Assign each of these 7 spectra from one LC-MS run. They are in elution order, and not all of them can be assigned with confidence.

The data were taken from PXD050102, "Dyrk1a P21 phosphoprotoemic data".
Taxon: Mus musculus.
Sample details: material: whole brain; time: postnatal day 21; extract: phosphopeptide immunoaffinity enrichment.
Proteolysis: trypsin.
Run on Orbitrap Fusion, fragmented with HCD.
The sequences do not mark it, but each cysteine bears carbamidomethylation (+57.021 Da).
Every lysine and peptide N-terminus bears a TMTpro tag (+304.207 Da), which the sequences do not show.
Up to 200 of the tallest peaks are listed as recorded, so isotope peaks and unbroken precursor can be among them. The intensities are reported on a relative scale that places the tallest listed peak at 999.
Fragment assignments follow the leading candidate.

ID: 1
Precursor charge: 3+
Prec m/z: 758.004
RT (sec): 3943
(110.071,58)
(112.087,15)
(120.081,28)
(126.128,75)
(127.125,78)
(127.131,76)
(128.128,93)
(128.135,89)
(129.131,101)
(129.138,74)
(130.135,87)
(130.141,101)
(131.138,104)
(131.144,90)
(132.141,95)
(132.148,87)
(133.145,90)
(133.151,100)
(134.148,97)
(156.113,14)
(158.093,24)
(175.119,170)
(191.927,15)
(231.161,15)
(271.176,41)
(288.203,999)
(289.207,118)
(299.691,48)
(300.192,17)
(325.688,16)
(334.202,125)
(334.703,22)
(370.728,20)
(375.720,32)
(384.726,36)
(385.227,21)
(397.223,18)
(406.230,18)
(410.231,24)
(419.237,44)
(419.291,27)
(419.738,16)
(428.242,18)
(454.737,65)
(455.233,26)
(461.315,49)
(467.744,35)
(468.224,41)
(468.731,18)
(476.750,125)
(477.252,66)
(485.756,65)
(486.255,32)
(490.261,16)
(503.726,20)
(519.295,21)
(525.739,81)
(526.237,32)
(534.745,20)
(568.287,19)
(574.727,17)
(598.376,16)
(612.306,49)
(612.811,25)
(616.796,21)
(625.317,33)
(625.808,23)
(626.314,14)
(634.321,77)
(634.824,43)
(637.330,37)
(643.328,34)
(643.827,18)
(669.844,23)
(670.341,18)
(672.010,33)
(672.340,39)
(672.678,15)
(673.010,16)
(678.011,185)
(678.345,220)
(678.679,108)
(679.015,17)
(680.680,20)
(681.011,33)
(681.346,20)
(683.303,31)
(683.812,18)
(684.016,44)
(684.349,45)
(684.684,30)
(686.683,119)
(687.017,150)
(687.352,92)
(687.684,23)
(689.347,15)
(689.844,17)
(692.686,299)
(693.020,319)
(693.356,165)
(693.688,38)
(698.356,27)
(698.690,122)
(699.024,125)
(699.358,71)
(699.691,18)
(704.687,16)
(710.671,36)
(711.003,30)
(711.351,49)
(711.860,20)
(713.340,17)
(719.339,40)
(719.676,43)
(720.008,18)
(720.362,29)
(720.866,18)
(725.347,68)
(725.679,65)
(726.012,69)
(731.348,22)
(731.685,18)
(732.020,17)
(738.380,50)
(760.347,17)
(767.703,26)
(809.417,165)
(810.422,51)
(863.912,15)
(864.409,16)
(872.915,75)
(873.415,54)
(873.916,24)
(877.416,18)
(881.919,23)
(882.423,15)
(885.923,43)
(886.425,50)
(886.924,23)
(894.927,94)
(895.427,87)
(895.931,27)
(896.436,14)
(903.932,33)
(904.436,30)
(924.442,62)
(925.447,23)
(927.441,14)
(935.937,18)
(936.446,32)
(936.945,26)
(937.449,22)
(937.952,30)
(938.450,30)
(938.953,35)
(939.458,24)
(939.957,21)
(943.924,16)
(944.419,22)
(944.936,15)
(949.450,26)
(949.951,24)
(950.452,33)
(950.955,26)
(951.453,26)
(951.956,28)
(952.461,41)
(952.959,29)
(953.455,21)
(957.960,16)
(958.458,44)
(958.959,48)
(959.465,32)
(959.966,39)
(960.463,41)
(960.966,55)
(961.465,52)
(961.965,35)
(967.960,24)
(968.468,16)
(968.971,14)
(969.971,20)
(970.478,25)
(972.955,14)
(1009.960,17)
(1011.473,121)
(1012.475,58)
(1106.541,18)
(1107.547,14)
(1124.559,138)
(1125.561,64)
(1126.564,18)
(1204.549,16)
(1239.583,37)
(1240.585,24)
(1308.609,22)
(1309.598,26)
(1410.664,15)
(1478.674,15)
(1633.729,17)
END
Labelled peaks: 175.119 [y1], 288.203 [y2], 490.261 [y4], 637.330 [y5], 738.380 [y6], 809.417 [y7], 924.442 [y8], 1011.473 [y9], 1124.559 [y10], 1239.583 [y11], 461.315 [b1], 231.161 [b1++], 598.376 [b2], 299.691 [b2++], 574.727 [b6++], 158.093 [y1-NH3], 271.176 [y2-NH3], 720.362 [y6-H2O], 1106.541 [y10-H2O], 1308.609 [y12-H3PO4], 334.202 [b3-H3PO4++], 384.726 [b4-H3PO4++], 468.224 [b5-H3PO4++], 525.739 [b6-H3PO4++], 683.303 [b9-H3PO4++], 943.924 [b14-H3PO4++], 725.347 [p-H3PO4+++], 110.071 [imm H], 112.087 [imm R-NH3], 120.081 [imm F], 126.128 [tag reporter], 127.125 [tag reporter], 127.131 [tag reporter], 128.128 [tag reporter], 128.135 [tag reporter], 129.131 [tag reporter], 129.138 [tag reporter], 130.135 [tag reporter], 130.141 [tag reporter], 131.138 [tag reporter], 131.144 [tag reporter], 132.141 [tag reporter], 132.148 [tag reporter], 133.145 [tag reporter], 133.151 [tag reporter], 134.148 [tag reporter], 289.207 [y2 isotope], 300.192 [b2++ isotope], 334.703 [b3-H3PO4++ isotope], 385.227 [b4-H3PO4++ isotope], 526.237 [b6-H3PO4++ isotope], 725.679 [p-H3PO4+++ isotope], 726.012 [p-H3PO4+++ 2nd isotope], 810.422 [y7 isotope], 925.447 [y8 isotope], 944.419 [b14-H3PO4++ isotope], 1012.475 [y9 isotope], 1107.547 [y10-H2O isotope], 1125.561 [y10 isotope], 1126.564 [y10 2nd isotope], 1240.585 [y11 isotope]
Possible identities:
#1 RHS[Phospho]TS[Phospho]DLSDATFSDIR - 0.95
Elemental formula: C82[13C]7H145N25[15N]2O38P2
Observed mass: 2270.990 Da
Stretches of unproven order: S3-S5, S13-D14

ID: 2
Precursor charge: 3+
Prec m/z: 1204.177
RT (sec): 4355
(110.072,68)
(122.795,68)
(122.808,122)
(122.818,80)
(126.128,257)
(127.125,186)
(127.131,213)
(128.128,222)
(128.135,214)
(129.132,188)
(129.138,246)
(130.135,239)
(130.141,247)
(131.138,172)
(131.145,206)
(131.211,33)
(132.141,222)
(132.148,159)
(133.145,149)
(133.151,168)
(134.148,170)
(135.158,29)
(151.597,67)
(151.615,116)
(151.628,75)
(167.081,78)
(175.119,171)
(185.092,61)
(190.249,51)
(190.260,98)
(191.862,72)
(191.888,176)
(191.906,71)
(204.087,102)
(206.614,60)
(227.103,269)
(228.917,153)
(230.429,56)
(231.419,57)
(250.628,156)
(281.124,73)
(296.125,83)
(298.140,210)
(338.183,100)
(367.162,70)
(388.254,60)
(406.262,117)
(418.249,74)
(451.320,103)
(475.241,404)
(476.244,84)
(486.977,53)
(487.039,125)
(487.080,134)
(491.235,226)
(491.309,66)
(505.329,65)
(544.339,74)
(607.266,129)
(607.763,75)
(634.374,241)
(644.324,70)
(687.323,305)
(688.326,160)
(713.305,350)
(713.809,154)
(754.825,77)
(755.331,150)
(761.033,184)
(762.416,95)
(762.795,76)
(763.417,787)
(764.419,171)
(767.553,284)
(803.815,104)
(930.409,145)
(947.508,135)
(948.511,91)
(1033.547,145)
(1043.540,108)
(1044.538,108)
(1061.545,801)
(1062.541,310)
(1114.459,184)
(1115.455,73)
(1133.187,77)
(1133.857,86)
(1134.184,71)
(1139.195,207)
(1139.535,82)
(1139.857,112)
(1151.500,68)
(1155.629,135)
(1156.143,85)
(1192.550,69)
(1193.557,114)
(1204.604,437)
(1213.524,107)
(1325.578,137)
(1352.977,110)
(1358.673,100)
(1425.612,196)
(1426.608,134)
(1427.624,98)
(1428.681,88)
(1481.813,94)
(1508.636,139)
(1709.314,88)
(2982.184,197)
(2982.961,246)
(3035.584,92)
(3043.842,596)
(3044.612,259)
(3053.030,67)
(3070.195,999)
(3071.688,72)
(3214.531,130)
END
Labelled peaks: 175.119 [y1], 338.183 [y2], 475.241 [y3], 687.323 [y5], 930.409 [y7], 406.262 [b1], 505.329 [b2], 634.374 [b3], 763.417 [b4], 947.508 [b6], 1061.545 [b7], 1358.673 [b10], 1114.459 [y9-H3PO4], 1213.524 [y10-H3PO4], 607.266 [y10-H3PO4++], 1425.612 [y12-H3PO4], 713.305 [y12-H3PO4++], 803.815 [y13-H3PO4++], 1043.540 [b7-H2O], 1428.681 [b11-NH3], 1033.547 [a7], 298.140 [int. PEA], 110.072 [imm H], 126.128 [tag reporter], 127.125 [tag reporter], 127.131 [tag reporter], 128.128 [tag reporter], 128.135 [tag reporter], 129.132 [tag reporter], 129.138 [tag reporter], 130.135 [tag reporter], 130.141 [tag reporter], 131.138 [tag reporter], 131.145 [tag reporter], 132.141 [tag reporter], 132.148 [tag reporter], 133.145 [tag reporter], 133.151 [tag reporter], 134.148 [tag reporter], 135.158 [tag reporter], 476.244 [y3 isotope], 607.763 [y10-H3PO4++ isotope], 688.326 [y5 isotope], 713.809 [y12-H3PO4++ isotope], 764.419 [b4 isotope], 948.511 [b6 isotope], 1044.538 [b7-H2O isotope], 1062.541 [b7 isotope], 1115.455 [y9-H3PO4 isotope], 1426.608 [y12-H3PO4 isotope], 1427.624 [y12-H3PO4 2nd isotope]
Possible identities:
#1 TVEEPSNPEASSSTSVT[Phospho]PDVS[Phospho]DNEPDHYR - 0.90
Elemental formula: C137[13C]7H223N37[15N]2O65P2
Observed mass: 3609.509 Da
Stretches of unproven order: P5-S6, P8-A10, S11-D22, N23-E24, P25-D26

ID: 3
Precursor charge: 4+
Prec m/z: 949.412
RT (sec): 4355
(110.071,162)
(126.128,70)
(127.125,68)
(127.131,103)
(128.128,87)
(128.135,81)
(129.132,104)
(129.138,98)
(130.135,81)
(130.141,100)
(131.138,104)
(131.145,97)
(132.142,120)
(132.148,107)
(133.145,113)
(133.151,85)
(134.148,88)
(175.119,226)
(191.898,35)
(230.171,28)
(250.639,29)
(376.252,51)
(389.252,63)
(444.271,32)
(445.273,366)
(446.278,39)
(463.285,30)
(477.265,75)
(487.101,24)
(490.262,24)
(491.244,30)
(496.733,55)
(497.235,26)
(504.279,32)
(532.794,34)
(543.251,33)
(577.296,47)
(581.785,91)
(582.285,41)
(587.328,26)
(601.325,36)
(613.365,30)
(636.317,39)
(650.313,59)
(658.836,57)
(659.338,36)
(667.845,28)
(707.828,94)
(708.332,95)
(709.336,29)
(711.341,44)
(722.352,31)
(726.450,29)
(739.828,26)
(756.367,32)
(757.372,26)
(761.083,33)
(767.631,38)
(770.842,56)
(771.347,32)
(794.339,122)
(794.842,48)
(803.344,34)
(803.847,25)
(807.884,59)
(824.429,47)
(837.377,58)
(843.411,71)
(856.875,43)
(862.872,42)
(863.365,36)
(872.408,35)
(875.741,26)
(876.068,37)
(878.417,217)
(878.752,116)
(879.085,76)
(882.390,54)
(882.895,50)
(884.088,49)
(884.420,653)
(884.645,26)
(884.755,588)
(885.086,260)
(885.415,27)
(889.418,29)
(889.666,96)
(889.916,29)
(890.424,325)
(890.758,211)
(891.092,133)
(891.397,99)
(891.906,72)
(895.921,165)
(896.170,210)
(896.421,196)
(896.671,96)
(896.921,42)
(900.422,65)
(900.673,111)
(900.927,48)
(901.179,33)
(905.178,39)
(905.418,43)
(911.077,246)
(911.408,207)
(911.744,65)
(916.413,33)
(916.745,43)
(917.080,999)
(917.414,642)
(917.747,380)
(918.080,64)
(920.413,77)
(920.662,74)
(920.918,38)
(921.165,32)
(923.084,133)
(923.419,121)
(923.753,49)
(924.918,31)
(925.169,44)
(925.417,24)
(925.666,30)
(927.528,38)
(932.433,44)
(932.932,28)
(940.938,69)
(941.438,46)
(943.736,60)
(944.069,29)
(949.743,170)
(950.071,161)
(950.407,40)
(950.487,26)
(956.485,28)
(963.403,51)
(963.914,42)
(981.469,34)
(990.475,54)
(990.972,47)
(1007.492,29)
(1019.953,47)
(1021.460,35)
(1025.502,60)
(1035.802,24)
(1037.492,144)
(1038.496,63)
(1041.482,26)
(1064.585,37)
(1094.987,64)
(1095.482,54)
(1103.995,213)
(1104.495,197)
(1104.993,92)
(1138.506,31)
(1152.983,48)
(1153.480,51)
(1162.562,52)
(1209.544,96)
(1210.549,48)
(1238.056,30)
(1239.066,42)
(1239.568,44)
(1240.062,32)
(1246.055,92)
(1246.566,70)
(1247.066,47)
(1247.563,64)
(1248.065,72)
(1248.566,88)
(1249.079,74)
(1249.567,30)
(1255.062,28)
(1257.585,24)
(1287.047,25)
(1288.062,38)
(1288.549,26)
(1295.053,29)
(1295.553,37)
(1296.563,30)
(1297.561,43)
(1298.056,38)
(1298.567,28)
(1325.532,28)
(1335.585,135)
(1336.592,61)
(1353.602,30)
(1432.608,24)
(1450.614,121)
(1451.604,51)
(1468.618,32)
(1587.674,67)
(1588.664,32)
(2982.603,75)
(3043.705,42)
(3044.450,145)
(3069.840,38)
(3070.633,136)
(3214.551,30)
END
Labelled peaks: 175.119 [y1], 389.252 [y3], 504.279 [y4], 756.367 [y6], 843.411 [y7], 956.485 [y8], 477.265 [b2], 496.733 [b6++], 739.828 [b10++], 891.397 [b13++], 940.938 [b14++], 990.475 [b15++], 1025.502 [y9-H3PO4], 1162.562 [y10-H3PO4], 581.785 [y10-H3PO4++], 1450.614 [y25-H2O++], 882.390 [b13-H2O++], 932.433 [b14-NH3++], 981.469 [b15-H2O++], 924.918 [p-H3PO4++++], 110.071 [imm H], 126.128 [tag reporter], 127.125 [tag reporter], 127.131 [tag reporter], 128.128 [tag reporter], 128.135 [tag reporter], 129.132 [tag reporter], 129.138 [tag reporter], 130.135 [tag reporter], 130.141 [tag reporter], 131.138 [tag reporter], 131.145 [tag reporter], 132.142 [tag reporter], 132.148 [tag reporter], 133.145 [tag reporter], 133.151 [tag reporter], 134.148 [tag reporter], 497.235 [b6++ isotope], 582.285 [y10-H3PO4++ isotope], 757.372 [y6 isotope], 882.895 [b13-H2O++ isotope], 891.906 [b13++ isotope], 925.169 [p-H3PO4++++ isotope], 925.417 [p-H3PO4++++ 2nd isotope], 925.666 [p-H3PO4++++ 3rd isotope], 932.932 [b14-NH3++ isotope], 941.438 [b14++ isotope], 990.972 [b15++ isotope]
Possible identities:
#1 GDERDDNWGETTTVVTGTS[Phospho]EHS[Phospho]ISHDDLTR - 0.50
#2 GDERDDNWGETTTVVTGT[Phospho]SEHS[Phospho]ISHDDLTR - 0.20
#3 GDERDDNWGETTTVVT[Phospho]GTSEHS[Phospho]ISHDDLTR - 0.15
Too few site-determining ions to place the modification firmly.
Observed mass: 3793.619 Da

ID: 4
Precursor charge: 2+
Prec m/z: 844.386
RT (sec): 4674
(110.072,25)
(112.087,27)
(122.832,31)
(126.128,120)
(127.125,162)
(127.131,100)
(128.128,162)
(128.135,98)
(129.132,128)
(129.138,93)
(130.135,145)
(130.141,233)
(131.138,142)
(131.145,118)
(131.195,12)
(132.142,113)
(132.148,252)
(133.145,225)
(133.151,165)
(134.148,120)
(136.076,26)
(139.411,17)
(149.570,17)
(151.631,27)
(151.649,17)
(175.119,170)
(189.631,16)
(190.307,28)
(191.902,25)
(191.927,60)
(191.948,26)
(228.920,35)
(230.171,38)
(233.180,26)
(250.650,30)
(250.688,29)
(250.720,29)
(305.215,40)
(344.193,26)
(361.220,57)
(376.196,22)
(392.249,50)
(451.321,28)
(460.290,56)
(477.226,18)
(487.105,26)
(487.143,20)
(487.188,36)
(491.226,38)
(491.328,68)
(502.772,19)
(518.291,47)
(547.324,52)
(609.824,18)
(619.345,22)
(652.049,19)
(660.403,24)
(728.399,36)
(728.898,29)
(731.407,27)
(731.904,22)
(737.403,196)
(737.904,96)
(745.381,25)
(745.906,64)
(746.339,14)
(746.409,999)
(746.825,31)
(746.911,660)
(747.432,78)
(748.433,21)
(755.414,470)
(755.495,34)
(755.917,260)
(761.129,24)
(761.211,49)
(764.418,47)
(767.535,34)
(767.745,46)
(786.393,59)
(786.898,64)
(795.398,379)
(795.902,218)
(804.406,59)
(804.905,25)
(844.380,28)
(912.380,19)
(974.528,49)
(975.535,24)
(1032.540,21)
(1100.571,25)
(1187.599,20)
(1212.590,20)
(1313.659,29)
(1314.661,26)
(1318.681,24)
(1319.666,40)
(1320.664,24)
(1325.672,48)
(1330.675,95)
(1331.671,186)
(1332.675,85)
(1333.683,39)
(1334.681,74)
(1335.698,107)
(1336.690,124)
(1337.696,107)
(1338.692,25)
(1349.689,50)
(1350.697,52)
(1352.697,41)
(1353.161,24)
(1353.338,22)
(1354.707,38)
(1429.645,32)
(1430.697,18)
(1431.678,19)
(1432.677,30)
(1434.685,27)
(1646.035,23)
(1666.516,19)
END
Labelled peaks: 175.119 [y1], 361.220 [y3], 460.290 [y4], 547.324 [y5], 660.403 [y6], 747.432 [y7], 392.249 [b1], 344.193 [y3-NH3], 477.226 [y9-H2O++], 974.528 [y10-H3PO4], 518.291 [b3-H3PO4], 619.345 [b4-H3PO4], 795.398 [p-H3PO4++], 844.380 [p++], 112.087 [imm R-NH3], 305.215 [cleaved tag], 126.128 [tag reporter], 127.125 [tag reporter], 127.131 [tag reporter], 128.128 [tag reporter], 128.135 [tag reporter], 129.132 [tag reporter], 129.138 [tag reporter], 130.135 [tag reporter], 130.141 [tag reporter], 131.138 [tag reporter], 131.145 [tag reporter], 132.142 [tag reporter], 132.148 [tag reporter], 133.145 [tag reporter], 133.151 [tag reporter], 134.148 [tag reporter], 748.433 [y7 isotope], 795.902 [p-H3PO4++ isotope], 975.535 [y10-H3PO4 isotope]
Possible identities:
#1 SGS[Phospho]TGS[Phospho]SLSVSVR - 0.90
Elemental formula: C56[13C]7H113N17[15N]2O30P2
Observed mass: 1686.757 Da
Stretches of unproven order: G2-S6, S11-V12

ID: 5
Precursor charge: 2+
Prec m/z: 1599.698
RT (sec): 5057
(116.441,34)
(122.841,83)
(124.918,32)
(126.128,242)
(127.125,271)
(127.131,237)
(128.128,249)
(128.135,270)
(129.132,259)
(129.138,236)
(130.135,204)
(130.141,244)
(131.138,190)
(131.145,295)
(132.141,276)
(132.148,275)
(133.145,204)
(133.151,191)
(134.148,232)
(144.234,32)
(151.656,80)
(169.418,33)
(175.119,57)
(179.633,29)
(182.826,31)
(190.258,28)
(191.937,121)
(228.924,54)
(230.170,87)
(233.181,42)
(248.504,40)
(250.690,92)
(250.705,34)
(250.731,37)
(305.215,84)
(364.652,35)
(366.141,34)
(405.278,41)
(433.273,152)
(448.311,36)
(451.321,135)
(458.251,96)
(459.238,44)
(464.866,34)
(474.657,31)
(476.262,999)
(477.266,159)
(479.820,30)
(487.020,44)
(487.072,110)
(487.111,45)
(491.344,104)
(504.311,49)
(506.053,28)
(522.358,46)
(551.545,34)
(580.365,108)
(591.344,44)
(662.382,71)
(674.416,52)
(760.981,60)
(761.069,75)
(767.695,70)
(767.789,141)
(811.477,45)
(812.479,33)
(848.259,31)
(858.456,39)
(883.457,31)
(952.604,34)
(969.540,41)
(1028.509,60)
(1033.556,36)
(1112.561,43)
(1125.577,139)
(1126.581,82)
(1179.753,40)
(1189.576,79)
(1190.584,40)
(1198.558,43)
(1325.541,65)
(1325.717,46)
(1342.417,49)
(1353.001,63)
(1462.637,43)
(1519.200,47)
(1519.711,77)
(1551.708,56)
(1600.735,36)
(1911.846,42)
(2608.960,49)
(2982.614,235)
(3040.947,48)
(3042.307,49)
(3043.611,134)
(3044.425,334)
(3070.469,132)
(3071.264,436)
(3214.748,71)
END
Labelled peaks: 451.321 [y1], 580.365 [y2], 858.456 [y4], 1189.576 [y7], 433.273 [b1], 504.311 [b2], 591.344 [b3], 662.382 [b4], 1125.577 [y7-CH4SO], 1911.846 [b15-H3PO4], 405.278 [a1], 305.215 [cleaved tag], 126.128 [tag reporter], 127.125 [tag reporter], 127.131 [tag reporter], 128.128 [tag reporter], 128.135 [tag reporter], 129.132 [tag reporter], 129.138 [tag reporter], 130.135 [tag reporter], 130.141 [tag reporter], 131.138 [tag reporter], 131.145 [tag reporter], 132.141 [tag reporter], 132.148 [tag reporter], 133.145 [tag reporter], 133.151 [tag reporter], 134.148 [tag reporter], 1126.581 [y7-CH4SO isotope], 1190.584 [y7 isotope]
Possible identities:
#1 QASAS[Phospho]YDSEEEEEGLPM[Oxidation]SYDEK - 0.35
#2 QASASYDS[Phospho]EEEEEGLPM[Oxidation]SYDEK - 0.30
#3 QASASY[Phospho]DSEEEEEGLPM[Oxidation]SYDEK - 0.20
Too few site-determining ions to place the modification firmly.
Observed mass: 3197.381 Da

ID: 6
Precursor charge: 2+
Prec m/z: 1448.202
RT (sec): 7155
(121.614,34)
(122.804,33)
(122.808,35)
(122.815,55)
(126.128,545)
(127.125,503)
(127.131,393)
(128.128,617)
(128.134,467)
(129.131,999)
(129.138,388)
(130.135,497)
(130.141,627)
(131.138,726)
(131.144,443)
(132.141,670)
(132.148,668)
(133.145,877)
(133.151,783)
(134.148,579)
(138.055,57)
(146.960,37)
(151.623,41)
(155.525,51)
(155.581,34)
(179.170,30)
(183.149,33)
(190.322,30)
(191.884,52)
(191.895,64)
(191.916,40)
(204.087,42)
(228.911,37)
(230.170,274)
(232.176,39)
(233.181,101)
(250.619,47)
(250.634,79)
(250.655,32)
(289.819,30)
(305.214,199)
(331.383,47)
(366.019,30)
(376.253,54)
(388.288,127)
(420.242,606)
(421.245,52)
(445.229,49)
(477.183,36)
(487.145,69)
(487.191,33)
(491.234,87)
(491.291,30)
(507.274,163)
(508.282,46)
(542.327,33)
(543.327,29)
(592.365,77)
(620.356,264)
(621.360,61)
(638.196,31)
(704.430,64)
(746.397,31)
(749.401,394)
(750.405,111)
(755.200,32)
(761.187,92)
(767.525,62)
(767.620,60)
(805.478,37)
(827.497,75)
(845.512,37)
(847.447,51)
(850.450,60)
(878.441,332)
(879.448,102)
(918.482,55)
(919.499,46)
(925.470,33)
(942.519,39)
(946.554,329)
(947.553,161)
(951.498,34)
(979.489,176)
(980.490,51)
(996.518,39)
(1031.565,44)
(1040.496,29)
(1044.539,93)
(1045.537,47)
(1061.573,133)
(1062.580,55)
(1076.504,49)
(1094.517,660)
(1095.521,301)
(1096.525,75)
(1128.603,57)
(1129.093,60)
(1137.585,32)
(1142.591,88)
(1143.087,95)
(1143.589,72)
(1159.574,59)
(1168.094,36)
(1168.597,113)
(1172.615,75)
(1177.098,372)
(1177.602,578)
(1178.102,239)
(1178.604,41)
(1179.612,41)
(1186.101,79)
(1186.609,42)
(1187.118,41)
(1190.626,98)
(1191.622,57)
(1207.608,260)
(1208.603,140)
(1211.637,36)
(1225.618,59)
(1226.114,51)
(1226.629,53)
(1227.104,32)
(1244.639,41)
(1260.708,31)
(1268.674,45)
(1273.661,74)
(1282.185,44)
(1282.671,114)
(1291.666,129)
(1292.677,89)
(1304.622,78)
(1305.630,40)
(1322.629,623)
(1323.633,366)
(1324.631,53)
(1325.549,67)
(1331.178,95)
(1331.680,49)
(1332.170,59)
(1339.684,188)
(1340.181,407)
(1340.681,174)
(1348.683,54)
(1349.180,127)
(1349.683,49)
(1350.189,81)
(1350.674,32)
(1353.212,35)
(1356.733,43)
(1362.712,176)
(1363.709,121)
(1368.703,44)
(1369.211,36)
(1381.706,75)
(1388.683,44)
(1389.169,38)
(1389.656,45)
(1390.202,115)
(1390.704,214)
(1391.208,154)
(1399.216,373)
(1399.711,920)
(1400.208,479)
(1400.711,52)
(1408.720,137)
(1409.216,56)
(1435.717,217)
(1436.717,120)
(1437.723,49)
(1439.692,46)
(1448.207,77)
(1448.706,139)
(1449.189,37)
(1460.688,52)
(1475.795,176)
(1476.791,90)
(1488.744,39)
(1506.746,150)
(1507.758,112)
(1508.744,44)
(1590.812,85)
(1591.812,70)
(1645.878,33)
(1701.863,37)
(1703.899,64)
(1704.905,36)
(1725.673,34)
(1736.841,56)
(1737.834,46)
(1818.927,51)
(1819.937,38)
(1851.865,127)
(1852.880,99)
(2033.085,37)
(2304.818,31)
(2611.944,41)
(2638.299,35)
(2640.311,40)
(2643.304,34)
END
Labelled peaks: 445.229 [y4], 1044.539 [y6], 1159.574 [y7], 1460.688 [y10], 420.242 [b1], 507.274 [b2], 620.356 [b3], 749.401 [b4], 878.441 [b5], 979.489 [b6], 1094.517 [b7], 1207.608 [b8], 1322.629 [b9], 1435.717 [b10], 1506.746 [b11], 1736.841 [b13], 1851.865 [b14], 1142.591 [b15++], 1388.683 [b19++], 946.554 [y6-H3PO4], 1061.573 [y7-H3PO4], 1190.626 [y8-H3PO4], 1291.666 [y9-H3PO4], 1362.712 [y10-H3PO4], 1475.795 [y11-H3PO4], 1590.812 [y12-H3PO4], 1703.899 [y13-H3PO4], 1818.927 [y14-H3PO4], 1076.504 [b7-H2O], 1304.622 [b9-H2O], 1488.744 [b11-H2O], 1177.098 [b16-H3PO4++], 1225.618 [b17-H3PO4++], 2643.304 [b18-H2O], 1282.185 [b18-H3PO4++], 1339.684 [b19-H3PO4++], 592.365 [a3], 850.450 [a5], 951.498 [a6], 1179.612 [a8], 1399.216 [p-H3PO4++], 1439.692 [p-NH3++], 1448.207 [p++], 305.214 [cleaved tag], 126.128 [tag reporter], 127.125 [tag reporter], 127.131 [tag reporter], 128.128 [tag reporter], 128.134 [tag reporter], 129.131 [tag reporter], 129.138 [tag reporter], 130.135 [tag reporter], 130.141 [tag reporter], 131.138 [tag reporter], 131.144 [tag reporter], 132.141 [tag reporter], 132.148 [tag reporter], 133.145 [tag reporter], 133.151 [tag reporter], 134.148 [tag reporter], 421.245 [b1 isotope], 508.282 [b2 isotope], 621.360 [b3 isotope], 750.405 [b4 isotope], 879.448 [b5 isotope], 947.553 [y6-H3PO4 isotope], 980.490 [b6 isotope], 1045.537 [y6 isotope], 1062.580 [y7-H3PO4 isotope], 1095.521 [b7 isotope], 1096.525 [b7 2nd isotope], 1143.087 [b15++ isotope], 1143.589 [b15++ 2nd isotope], 1177.602 [b16-H3PO4++ isotope], 1178.102 [b16-H3PO4++ 2nd isotope], 1178.604 [b16-H3PO4++ 3rd isotope], 1191.622 [y8-H3PO4 isotope], 1208.603 [b8 isotope], 1226.114 [b17-H3PO4++ isotope], 1292.677 [y9-H3PO4 isotope], 1305.630 [b9-H2O isotope], 1323.633 [b9 isotope], 1324.631 [b9 2nd isotope], 1340.181 [b19-H3PO4++ isotope], 1340.681 [b19-H3PO4++ 2nd isotope], 1363.709 [y10-H3PO4 isotope], 1399.711 [p-H3PO4++ isotope], 1400.208 [p-H3PO4++ 2nd isotope], 1400.711 [p-H3PO4++ 3rd isotope], 1436.717 [b10 isotope], 1437.723 [b10 2nd isotope], 1448.706 [p++ isotope], 1476.791 [y11-H3PO4 isotope], 1507.758 [b11 isotope], 1591.812 [y12-H3PO4 isotope], 1704.905 [y13-H3PO4 isotope], 1737.834 [b13 isotope], 1819.937 [y14-H3PO4 isotope], 1852.880 [b14 isotope]
Possible identities:
#1 DSLEETDIDIATEDKS[Phospho]PIDT - 0.99
Elemental formula: C107[13C]14H198N23[15N]4O51P
Observed mass: 2894.389 Da
Stretches of unproven order: T12-E13, P17-D19

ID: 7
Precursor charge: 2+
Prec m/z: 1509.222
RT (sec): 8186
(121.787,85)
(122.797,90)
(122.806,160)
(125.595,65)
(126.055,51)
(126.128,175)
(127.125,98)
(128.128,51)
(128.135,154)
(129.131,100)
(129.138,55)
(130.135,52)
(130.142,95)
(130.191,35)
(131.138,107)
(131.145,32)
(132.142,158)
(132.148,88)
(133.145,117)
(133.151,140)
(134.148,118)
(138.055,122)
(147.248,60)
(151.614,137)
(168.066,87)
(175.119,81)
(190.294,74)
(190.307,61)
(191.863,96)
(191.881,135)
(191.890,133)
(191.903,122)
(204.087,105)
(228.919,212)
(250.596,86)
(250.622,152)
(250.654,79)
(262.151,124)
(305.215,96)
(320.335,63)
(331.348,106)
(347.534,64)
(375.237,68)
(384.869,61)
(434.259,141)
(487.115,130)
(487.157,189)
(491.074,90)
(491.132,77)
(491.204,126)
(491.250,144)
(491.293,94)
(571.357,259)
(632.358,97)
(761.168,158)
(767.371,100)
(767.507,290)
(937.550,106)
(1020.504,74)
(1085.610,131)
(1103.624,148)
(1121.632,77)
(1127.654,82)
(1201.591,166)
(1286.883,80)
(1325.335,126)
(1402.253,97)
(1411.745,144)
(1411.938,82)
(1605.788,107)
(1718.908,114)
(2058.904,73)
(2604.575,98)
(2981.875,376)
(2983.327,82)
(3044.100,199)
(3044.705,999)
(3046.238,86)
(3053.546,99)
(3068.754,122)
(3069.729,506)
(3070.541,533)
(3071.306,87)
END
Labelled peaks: 175.119 [y1], 262.151 [y2], 375.237 [y3], 571.357 [y5], 434.259 [b1], 632.358 [b3], 1020.504 [b7], 1605.788 [b13], 1718.908 [b14], 937.550 [y9-H3PO4], 1201.591 [y11-H3PO4], 305.215 [cleaved tag], 126.128 [tag reporter], 127.125 [tag reporter], 128.128 [tag reporter], 128.135 [tag reporter], 129.131 [tag reporter], 129.138 [tag reporter], 130.135 [tag reporter], 130.142 [tag reporter], 131.138 [tag reporter], 131.145 [tag reporter], 132.142 [tag reporter], 132.148 [tag reporter], 133.145 [tag reporter], 133.151 [tag reporter], 134.148 [tag reporter]
Possible identities:
#1 EPTSVSDSENIAAIPS[Phospho]PVTS[Phospho]PVLSR - 0.75
#2 EPTSVSDSENIAAIPS[Phospho]PVT[Phospho]SPVLSR - 0.05
Too few site-determining ions to place the modification firmly.
Observed mass: 3016.429 Da